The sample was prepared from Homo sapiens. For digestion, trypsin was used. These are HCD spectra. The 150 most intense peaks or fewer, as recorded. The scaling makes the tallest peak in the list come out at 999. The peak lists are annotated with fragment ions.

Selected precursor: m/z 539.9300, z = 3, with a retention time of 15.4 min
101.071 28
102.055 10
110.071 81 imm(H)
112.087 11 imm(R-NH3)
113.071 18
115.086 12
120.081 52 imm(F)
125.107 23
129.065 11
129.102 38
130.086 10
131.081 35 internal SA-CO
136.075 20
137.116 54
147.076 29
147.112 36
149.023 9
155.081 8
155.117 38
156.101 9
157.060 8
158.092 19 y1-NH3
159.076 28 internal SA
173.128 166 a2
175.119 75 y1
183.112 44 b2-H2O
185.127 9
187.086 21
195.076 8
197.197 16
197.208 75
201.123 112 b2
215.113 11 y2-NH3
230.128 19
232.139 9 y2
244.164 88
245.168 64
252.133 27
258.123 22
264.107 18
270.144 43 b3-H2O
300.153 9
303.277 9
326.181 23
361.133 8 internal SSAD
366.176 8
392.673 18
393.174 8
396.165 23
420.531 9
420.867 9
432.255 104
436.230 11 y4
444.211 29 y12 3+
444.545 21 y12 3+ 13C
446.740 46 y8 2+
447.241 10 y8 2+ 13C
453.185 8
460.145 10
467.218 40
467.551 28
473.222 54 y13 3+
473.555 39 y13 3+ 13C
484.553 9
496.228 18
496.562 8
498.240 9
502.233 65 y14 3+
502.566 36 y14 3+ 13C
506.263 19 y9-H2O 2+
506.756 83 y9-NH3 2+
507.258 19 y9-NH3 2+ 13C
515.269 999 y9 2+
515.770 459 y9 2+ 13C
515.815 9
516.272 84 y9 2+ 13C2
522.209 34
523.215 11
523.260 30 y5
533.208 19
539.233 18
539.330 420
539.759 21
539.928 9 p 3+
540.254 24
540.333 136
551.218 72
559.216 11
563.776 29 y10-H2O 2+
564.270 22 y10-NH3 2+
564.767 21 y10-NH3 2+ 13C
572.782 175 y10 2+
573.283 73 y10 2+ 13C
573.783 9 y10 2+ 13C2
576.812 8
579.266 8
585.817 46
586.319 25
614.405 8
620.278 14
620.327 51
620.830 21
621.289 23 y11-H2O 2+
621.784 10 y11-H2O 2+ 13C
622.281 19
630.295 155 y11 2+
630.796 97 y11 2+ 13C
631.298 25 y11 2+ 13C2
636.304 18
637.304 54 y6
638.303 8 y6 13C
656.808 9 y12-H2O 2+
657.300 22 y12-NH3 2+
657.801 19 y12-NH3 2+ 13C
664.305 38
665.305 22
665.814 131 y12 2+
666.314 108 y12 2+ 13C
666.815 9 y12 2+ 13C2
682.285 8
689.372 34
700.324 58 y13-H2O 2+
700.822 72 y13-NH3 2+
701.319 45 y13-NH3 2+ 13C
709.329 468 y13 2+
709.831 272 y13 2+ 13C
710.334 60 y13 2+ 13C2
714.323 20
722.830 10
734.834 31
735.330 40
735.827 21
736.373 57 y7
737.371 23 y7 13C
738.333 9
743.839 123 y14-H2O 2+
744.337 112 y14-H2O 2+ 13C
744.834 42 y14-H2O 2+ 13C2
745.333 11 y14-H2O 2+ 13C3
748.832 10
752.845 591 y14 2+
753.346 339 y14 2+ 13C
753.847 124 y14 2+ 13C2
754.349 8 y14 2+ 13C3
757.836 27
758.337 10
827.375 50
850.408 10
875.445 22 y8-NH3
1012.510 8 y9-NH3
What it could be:
#1 LSSADDHRVNSGFGR (prob. 90%)
Modified residues: none; Elemental formula: C66H104N24O24; Precursor error: +1.6 ppm; Intensity explained: 72%; Backbone bonds with an ion: 13 of 14; Taxon: Homo sapiens; Order not shown by the fragments: G12-F13